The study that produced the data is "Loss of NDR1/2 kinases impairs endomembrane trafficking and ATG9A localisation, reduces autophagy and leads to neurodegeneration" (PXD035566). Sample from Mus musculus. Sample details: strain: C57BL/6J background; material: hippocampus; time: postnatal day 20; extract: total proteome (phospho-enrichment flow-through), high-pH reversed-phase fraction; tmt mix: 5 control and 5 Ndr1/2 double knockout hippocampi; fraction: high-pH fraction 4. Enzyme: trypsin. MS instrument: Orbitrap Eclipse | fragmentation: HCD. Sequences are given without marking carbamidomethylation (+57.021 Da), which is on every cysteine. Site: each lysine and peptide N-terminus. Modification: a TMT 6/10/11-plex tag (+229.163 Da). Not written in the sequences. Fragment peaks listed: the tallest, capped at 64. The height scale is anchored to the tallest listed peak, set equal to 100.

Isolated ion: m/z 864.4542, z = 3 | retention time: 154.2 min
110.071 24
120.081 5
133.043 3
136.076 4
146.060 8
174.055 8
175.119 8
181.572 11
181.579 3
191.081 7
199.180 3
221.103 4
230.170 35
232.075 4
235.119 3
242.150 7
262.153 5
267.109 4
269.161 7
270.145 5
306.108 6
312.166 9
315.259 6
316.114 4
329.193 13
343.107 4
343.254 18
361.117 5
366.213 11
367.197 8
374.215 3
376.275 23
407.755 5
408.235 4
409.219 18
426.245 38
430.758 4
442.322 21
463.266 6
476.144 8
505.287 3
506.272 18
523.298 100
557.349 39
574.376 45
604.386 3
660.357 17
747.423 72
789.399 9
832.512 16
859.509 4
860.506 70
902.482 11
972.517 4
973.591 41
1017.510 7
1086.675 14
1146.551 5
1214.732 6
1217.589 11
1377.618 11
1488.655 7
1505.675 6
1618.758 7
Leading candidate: LVDW[Trp->Kynurenin]IILQCAEDIEHPPPGR, 90%
PTMs: oxidation to kynurenine on W4
Chemical formula: C113[13C]4H184N29[15N]O34S
Precursor mass error: -0.3 ppm
Matched intensity: 79%
Precursor neutral mass: 2590.341 Da
Residues the ladder does not order: P18-G19
Annotation: y(1) +R at 175.119 | y(3) +PG at 329.193 | y(4) +P at 426.245 | y(5) +P at 523.298 | y(5)++ at 262.153 | y(6) +H at 660.357 | y(7) +E at 789.399 | y(8) +I at 902.482 | y(9) +D at 1017.510 | y(10) +E at 1146.551 | y(11) +A at 1217.589 | y(12) +C at 1377.618 | y(13) +Q at 1505.675 | y(14) +L at 1618.758 | b(1) +L at 343.254 | b(2) +V at 442.322 | b(3) +D at 557.349 | b(4) +W[Trp->Kynurenin] at 747.423 | b(5) +I at 860.506 | b(6) +I at 973.591 | b(7) +L at 1086.675 | b(8) +Q at 1214.732 | y(3)-NH3 at 312.166 | y(4)-H2O at 408.235 | y(4)-NH3 at 409.219 | y(5)-NH3 at 506.272 | y(13)-NH3 at 1488.655 | a(1) at 315.259 | a(5) at 832.512 | int. CA at 232.075 | int. HP at 235.119 | int. LQ at 242.150 | int. EH at 267.109 | int. DW[Trp->Kynurenin] at 306.108 | int. AED at 316.114 | int. CAE-H2O at 343.107 | int. CAE at 361.117 | int. CAED at 476.144 | imm. H at 110.071 | imm. C(cam) at 133.043 | cleaved tag at 230.170